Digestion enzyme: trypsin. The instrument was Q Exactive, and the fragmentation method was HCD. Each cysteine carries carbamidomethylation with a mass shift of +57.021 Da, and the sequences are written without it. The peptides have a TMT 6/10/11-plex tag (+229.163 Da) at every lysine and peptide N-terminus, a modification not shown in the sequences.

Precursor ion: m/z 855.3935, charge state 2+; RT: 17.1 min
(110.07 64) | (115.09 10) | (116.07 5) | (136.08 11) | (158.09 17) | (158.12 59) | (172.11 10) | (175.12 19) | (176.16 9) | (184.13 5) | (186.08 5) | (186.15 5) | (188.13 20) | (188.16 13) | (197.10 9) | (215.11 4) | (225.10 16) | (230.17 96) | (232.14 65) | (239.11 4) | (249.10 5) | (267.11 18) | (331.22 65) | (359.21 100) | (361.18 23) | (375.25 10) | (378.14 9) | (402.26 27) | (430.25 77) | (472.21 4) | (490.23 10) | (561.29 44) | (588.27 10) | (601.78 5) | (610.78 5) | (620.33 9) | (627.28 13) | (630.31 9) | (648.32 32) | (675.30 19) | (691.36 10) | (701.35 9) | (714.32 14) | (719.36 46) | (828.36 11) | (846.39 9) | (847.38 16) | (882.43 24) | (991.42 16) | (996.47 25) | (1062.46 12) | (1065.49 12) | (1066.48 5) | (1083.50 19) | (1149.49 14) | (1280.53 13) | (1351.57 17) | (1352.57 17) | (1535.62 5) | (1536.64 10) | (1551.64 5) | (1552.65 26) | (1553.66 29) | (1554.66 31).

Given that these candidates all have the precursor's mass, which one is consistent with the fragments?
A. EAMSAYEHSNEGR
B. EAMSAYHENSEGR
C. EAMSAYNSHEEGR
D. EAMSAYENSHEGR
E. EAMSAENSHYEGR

C - EAMSAYNSHEEGR. The matched b and y ions number 16 for A, 16 for B, 22 for C, 16 for D and 14 for E.

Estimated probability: 99%
Matched peaks:
immonium H 110.07
immonium Y 136.08
y1-NH3 158.09
y1 175.12
int(SH-CO) 197.10
y2-NH3 215.11
int(SH) 225.10
whole tag 230.17
y2 232.14
int(HE-CO) 239.11
int(HE-H2O) 249.10
int(HE) 267.11
a1 331.22
b1 359.21
y3 361.18
a2 402.26
b2 430.25
y4-H2O 472.21
y4 490.23
b3 561.29
b9-H2O 2+ 601.78
b9 2+ 610.78
a4 620.33
y5 627.28
b4-H2O 630.31
b4 648.32
b10 2+ 675.30
a5 691.36
b5-H2O 701.35
y6 714.32
b5 719.36
y7 828.36
precursor-H2O 2+ 846.39
b6 882.43
y8 991.42
b7 996.47
y9 1062.46
b8-H2O 1065.49
b8-NH3 1066.48
b8 1083.50
y10 1149.49
y11 1280.53
y12 1351.57
y12 iso1 1352.57